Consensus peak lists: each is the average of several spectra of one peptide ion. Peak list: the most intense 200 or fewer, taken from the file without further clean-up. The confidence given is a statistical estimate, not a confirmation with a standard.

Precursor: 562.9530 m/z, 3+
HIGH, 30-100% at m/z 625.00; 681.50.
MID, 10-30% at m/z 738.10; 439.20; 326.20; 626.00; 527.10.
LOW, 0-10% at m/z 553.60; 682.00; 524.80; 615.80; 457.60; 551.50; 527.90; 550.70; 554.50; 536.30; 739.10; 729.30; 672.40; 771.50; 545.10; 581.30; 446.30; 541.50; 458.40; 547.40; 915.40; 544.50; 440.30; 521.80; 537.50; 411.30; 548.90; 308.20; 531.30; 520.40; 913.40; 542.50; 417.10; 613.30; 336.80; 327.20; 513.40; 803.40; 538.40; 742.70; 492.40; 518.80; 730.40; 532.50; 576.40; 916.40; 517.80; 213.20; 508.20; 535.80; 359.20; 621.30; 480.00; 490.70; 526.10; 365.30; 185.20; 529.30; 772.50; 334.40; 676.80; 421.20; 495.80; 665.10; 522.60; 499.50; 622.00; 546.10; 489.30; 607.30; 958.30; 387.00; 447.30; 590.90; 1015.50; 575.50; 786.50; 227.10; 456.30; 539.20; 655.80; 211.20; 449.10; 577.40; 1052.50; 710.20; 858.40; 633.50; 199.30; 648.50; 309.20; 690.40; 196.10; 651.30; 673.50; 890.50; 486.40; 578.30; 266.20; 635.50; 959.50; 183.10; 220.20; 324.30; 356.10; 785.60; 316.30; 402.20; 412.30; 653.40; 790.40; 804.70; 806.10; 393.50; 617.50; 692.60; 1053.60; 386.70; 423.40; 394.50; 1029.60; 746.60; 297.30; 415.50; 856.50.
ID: DPLLPVHGEGPESPSR 99%
Formula: C73H115N21O25
Calculated mass: 1685.8373 Da
Backbone bonds with an ion: 8 of 15
Protein: Alkaline phosphatase (SPBC14F5.13c, O60109)
Taxon: Schizosaccharomyces pombe
Order not fixed by the main ion series: D1-P2, G8-E9, G10-E12, S13-R16
Matched peaks:
- y4+, 446.30
- y7+, 729.30
- y9+, 915.40
- y10++, 527.10
- y12++, 625.00
- y13++, 681.50
- y14++, 738.10
- b3+, 326.20
- b4+, 439.20
- b5+, 536.30
- b3-H2O+, 308.20
- b4+ 13C, 440.30
- y4+ 13C, 447.30
- y7+ 13C, 730.40
- y9+ 13C, 916.40

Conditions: Species sampled: Schizosaccharomyces pombe. Precursor fragmentation: CID. Fragments were measured at unit resolution, so match them within 0.5 m/z.